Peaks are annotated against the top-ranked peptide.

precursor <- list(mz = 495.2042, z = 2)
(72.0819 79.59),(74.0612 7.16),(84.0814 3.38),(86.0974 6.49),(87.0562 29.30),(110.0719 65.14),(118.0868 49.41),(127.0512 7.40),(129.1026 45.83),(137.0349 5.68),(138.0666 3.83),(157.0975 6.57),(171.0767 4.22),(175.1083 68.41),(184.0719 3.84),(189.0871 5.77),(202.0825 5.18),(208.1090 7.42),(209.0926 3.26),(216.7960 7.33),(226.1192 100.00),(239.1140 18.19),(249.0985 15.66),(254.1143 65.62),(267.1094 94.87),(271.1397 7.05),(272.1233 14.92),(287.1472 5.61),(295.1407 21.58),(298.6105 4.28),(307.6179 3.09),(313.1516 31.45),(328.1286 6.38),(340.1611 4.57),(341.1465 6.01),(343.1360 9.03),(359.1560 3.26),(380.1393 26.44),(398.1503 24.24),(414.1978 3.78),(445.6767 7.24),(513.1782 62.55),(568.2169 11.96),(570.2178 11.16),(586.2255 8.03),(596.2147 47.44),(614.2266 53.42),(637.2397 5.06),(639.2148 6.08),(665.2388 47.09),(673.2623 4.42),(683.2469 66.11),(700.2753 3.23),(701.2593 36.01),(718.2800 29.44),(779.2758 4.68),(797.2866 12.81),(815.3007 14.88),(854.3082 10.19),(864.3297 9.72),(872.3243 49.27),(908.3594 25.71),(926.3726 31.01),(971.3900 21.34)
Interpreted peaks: 118.09: y1 | 175.11: y2 | 267.11: b2 | 398.15: b3 | 513.18: b4 | 614.23: b5 | 307.62: b5^2 | 701.26: b6 | 815.30: b7 | 872.32: b8 | 157.10: y2-H2O | 271.14: y3-H2O | 272.12: y3-NH3 | 359.16: y4-NH3 | 249.10: b2-H2O | 380.14: b3-H2O | 596.21: b5-H2O | 298.61: b5-H2O^2 | 683.25: b6-H2O | 797.29: b7-H2O | 854.31: b8-H2O | 239.11: a2 | 673.26: a6 | 171.08: internal-TS-H2O | 184.07: internal-SN-H2O | 189.09: internal-TS | 202.08: internal-SN | 72.08: imm V | 74.06: imm T | 87.06: imm N | 110.07: imm H
Shortlist:
* HEMDTSNGV (prob. 99%)
Mods: none; Chemical formula: C38H60N12O17S; Calculated mass: 988.3920 Da; Mass error: +1.9 ppm; Share of listed intensity explained: 61%; Bonds covered: 7 of 8; Measured neutral mass: 988.394 Da; Stretches of unproven order: H1-E2

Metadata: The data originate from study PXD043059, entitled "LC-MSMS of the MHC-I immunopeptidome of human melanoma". Organism(s): Homo sapiens. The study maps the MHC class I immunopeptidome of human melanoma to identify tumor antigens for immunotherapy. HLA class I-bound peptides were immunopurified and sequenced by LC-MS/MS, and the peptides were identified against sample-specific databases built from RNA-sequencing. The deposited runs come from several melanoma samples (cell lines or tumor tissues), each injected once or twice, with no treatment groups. Sample preparation did not include digestion with a protease. Recorded on orbitrap.